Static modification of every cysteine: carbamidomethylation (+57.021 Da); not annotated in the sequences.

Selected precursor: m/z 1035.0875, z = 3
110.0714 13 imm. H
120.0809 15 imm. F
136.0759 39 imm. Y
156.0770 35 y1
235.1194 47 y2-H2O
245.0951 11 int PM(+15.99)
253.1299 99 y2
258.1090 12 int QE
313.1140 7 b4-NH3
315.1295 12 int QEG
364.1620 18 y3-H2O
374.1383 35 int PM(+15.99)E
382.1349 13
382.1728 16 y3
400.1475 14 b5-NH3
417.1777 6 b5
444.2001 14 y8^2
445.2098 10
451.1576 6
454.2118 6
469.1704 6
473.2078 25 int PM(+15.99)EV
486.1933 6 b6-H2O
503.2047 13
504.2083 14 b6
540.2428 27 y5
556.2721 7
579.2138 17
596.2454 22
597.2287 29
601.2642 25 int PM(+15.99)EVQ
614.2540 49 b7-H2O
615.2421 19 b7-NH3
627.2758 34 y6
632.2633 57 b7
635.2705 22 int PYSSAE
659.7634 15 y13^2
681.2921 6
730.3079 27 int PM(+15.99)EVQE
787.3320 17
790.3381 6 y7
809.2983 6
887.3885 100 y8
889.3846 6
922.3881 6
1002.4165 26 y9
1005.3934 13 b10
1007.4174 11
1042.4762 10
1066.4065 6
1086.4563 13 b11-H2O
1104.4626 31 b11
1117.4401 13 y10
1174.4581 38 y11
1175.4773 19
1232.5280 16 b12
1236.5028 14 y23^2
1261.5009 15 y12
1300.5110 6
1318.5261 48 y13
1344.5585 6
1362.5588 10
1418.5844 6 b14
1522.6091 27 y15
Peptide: QGSGSSQPM(+15.99)EVQEGYGFGSGDDPYSSAEPH
Conf.: 99%
Mods: oxidation on M9; Share of listed intensity explained: 82%; Cleavages seen: 20 of 29; Protein match: Transcription intermediary factor 1-beta (TRIM28, Q13263); Organism: Homo sapiens; Order not shown by the fragments: Q1-S5, P8-E10, E13-G14, G16-F17, S26-A27

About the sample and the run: Organism: Homo sapiens. The method of fragmentation was HCD.